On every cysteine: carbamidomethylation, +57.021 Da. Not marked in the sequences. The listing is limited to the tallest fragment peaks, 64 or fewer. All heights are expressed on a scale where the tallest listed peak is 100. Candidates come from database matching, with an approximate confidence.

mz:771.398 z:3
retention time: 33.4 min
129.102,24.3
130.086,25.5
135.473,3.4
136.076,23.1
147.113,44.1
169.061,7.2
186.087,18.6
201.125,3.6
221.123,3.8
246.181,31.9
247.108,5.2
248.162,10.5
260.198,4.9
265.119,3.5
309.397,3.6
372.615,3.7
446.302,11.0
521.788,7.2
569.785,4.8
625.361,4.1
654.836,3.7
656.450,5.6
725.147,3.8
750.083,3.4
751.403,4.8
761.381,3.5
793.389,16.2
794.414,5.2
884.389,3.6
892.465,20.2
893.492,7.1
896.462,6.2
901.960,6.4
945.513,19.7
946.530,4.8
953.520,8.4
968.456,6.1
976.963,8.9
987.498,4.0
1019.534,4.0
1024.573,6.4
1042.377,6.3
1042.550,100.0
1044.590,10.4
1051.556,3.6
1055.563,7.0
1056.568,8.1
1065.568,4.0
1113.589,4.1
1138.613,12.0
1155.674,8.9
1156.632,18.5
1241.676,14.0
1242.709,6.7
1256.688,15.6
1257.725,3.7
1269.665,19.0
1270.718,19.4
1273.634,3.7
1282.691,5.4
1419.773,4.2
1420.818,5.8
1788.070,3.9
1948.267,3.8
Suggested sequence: GQPREPQVYTLPPSRDELTK picked at isotope +1 (confidence 0.90)
Mods: none
Intensity explained: 56%
Observed mass: 2311.172 Da (M+1 peak)
Order not shown by the fragments: G1-Q2, P3-Q7, T10-L11, P13-L18
Fragment assignments: y_1-H2O at 129.102; y_1-NH3 at 130.086; immonium Y at 136.076; y_1 at 147.113; b_2-NH3 at 169.061; b_2 at 186.087; internal YT-H2O at 247.108; y_2 at 248.162; internal YT at 265.119; y_9++ at 521.788; b_10-H2O++ at 569.785; y_13-NH3++ at 751.403; b_7 at 793.389; b_8 at 892.465; y_8 at 945.513; y_9 at 1042.550; y_10-NH3 at 1138.613; y_11 at 1256.688; b_11 at 1269.665; y_12 at 1419.773

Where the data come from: Organism(s): Homo sapiens. The protein sample was treated with trypsin for digestion. Precursor fragmentation: HCD.